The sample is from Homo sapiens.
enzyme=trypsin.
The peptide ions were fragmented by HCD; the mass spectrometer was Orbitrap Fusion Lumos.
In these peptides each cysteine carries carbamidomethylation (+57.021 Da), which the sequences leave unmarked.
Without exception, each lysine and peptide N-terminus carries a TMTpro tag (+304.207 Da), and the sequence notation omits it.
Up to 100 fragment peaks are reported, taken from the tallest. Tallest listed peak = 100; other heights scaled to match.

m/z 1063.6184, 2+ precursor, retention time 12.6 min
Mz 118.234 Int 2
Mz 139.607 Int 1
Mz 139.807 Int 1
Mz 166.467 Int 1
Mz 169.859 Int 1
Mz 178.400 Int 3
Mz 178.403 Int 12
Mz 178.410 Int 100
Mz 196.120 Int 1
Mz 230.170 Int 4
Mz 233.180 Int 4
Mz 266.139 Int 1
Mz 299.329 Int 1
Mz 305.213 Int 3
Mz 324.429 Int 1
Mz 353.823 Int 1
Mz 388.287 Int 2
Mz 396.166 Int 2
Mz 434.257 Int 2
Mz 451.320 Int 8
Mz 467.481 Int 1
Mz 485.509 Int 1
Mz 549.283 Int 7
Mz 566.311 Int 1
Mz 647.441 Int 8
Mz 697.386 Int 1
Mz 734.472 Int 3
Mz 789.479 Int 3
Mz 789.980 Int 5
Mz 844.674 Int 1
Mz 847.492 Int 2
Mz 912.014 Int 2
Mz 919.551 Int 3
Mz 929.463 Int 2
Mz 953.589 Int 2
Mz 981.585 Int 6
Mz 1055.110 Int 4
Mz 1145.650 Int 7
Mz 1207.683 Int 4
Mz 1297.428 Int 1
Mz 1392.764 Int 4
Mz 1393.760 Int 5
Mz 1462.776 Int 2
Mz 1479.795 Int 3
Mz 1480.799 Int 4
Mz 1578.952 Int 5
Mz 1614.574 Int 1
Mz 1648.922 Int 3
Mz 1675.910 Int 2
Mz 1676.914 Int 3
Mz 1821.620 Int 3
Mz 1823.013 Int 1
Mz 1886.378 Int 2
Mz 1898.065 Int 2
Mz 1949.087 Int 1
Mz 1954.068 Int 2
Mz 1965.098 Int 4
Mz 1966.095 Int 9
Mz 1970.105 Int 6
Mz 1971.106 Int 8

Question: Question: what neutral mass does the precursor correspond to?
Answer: 2125.222 Da, found by subtracting 1.00728 from the m/z and multiplying the difference by 2.

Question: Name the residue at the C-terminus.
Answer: Lysine, symbol K.

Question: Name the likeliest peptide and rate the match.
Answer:
* EDKPEGQSPVK	firm

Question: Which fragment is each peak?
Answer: {"451.320": "y(1)", "647.441": "y(3)", "734.472": "y(4)", "919.551": "y(6)", "1145.650": "y(8)", "789.479": "y(9)++", "434.257": "b(1)", "549.283": "b(2)", "981.585": "b(3)", "1207.683": "b(5)", "1392.764": "b(7)", "1479.795": "b(8)", "1675.910": "b(10)", "1462.776": "b(8)-NH3", "953.589": "a(3)", "1055.110": "p-NH3++", "305.213": "tag ion", "789.980": "y(9)++ 13C", "1393.760": "b(7) 13C", "1480.799": "b(8) 13C", "1676.914": "b(10) 13C"}

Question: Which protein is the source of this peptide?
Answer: (E3-independent) E2 ubiquitin-conjugating enzyme (UBE2O, Q9C0C9), residues 889 to 899.

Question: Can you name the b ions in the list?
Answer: b1, b2, b3, b5, b7, b8 and b10.

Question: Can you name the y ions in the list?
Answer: y1, y3, y4, y6, y8 and y9.

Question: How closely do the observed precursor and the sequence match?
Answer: m/z calculated: 1063.6173. Resulting error: +1.0 ppm.